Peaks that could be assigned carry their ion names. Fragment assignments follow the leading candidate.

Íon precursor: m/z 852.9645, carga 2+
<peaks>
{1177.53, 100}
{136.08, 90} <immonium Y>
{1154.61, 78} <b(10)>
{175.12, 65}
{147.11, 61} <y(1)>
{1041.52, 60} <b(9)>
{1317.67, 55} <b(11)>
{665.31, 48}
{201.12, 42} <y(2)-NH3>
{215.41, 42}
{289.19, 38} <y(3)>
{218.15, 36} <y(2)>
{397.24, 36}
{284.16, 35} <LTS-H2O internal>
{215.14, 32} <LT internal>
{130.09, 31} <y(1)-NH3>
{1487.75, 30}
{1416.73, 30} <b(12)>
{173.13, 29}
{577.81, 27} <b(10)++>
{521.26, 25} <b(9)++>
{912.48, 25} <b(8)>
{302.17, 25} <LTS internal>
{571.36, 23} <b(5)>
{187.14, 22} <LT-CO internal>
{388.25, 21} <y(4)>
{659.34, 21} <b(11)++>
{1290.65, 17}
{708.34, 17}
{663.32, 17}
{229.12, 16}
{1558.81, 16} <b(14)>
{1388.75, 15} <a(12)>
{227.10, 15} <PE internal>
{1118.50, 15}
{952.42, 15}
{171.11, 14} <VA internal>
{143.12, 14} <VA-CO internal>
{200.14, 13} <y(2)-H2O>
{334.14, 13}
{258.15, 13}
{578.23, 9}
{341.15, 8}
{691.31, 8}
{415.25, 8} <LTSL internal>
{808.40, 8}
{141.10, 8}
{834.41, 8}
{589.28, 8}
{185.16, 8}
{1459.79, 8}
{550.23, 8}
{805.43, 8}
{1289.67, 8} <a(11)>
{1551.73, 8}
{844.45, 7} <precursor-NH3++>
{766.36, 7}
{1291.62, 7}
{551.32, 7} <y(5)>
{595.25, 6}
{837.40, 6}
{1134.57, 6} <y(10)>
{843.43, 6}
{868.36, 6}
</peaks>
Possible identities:
#1 RLTSLPEDELYVAAK (99%)
Elemental formula: C76H125N19O25 | Calculated mass: 1703.9094 Da | Precursor mass error: +3.0 ppm | Bonds covered: 8 of 14 | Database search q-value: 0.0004 | Measured neutral mass: 1703.914 Da | Order taken from the database: R1-L5, P6-D8

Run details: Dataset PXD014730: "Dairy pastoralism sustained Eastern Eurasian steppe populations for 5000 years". Conditions of this sample: organism: Homo sapiens (ancient); material: dental calculus; extract: demineralized, SP3 protein extraction. The digesting enzyme was trypsin. The spectra were recorded on Q Exactive.